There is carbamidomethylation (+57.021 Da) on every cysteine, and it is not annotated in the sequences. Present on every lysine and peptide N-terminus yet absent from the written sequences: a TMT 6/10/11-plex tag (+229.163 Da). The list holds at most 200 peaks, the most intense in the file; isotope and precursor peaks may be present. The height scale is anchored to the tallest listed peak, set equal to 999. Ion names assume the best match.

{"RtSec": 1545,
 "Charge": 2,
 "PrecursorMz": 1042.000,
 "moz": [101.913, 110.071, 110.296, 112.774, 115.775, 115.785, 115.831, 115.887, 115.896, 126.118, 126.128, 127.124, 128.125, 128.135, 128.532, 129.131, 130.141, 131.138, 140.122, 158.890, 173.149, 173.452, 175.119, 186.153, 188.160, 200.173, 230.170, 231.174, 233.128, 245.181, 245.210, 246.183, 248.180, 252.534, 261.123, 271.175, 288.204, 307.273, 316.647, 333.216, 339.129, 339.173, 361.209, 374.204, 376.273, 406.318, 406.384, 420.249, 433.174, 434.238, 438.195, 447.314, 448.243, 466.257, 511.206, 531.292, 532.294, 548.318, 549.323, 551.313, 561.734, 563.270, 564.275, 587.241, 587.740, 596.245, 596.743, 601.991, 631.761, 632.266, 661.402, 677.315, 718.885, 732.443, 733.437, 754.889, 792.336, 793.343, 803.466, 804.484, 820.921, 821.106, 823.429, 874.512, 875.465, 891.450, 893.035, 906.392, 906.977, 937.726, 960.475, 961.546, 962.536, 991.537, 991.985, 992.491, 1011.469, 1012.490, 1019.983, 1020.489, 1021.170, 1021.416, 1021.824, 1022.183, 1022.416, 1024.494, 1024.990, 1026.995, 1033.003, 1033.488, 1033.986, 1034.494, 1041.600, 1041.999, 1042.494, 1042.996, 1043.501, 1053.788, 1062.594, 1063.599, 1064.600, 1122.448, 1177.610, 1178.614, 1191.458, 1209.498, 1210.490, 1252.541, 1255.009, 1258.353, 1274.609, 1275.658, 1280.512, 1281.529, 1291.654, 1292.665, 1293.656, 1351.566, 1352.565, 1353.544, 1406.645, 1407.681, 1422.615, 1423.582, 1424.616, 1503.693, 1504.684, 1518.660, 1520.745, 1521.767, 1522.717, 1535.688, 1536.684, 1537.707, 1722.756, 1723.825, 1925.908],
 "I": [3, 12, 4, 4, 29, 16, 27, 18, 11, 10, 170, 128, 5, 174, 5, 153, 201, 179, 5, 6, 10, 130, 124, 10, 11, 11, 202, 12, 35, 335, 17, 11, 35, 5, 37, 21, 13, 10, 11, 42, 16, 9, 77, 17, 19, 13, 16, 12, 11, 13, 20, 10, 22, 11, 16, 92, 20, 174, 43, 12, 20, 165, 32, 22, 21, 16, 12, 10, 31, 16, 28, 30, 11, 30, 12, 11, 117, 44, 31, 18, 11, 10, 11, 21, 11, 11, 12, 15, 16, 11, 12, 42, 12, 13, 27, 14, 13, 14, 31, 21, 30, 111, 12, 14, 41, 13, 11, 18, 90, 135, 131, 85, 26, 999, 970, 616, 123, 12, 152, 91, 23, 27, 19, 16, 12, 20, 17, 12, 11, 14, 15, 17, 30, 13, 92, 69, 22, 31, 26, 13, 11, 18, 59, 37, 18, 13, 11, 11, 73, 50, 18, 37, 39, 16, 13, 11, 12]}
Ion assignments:
1041.999 precursor++
1042.494 precursor++ M+1
1042.996 precursor++ M+2
230.170 cleaved tag
130.141 tag reporter
131.138 tag reporter
128.135 tag reporter
548.318 y4
126.128 tag reporter
563.270 b3
129.131 tag reporter
1062.594 y10
1033.488 precursor-NH3++
1033.986 precursor-NH3++ M+1
127.124 tag reporter
175.119 y1
1043.501 precursor++ M+3
792.336 b5
1021.416 b7
1291.654 y12
531.292 y4-NH3
1063.599 y10 M+1
1033.003 precursor-H2O++
1034.494 precursor-NH3++ M+2
361.209 b1
1520.745 y14
1292.665 y12 M+1
1422.615 b12
793.343 b5 M+1
549.323 y4 M+1
961.546 y9
333.216 a1
1022.416 b7 M+1
1536.684 b13 M+1
261.123 int PY
1535.688 b13
233.128 int PY-CO
564.275 b3 M+1
803.466 y7
1351.566 b11
732.443 y6
1280.512 b10
677.315 b4
661.402 y5
1122.448 b8
1352.565 b11 M+1
1064.600 y10 M+2
448.243 b2
271.175 y2-NH3
874.512 y8
532.294 y4-NH3 M+1
1209.498 b9
1177.610 y11
1178.614 y11 M+1
906.392 b6
1503.693 y14-NH3
434.238 y3-NH3
288.204 y2
1191.458 b9-H2O
231.174 cleaved tag M+1
420.249 a2
1518.660 b13-NH3
1504.684 y14-NH3 M+1
126.118 tag reporter
128.125 tag reporter
Putative peptide: MSDNDNDTSAAAIPYIR [99%]
Mods: only the fixed ones
Elemental formula: C84[13C]4H140N23[15N]O32S
Explained intensity: 79%
Order not shown by the fragments: P14-Y15

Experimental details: The sample analysed here came from Arabidopsis thaliana. The sample: material: seedling. Protein cleavage by trypsin. Fragmentation: HCD; instrument: Q Exactive.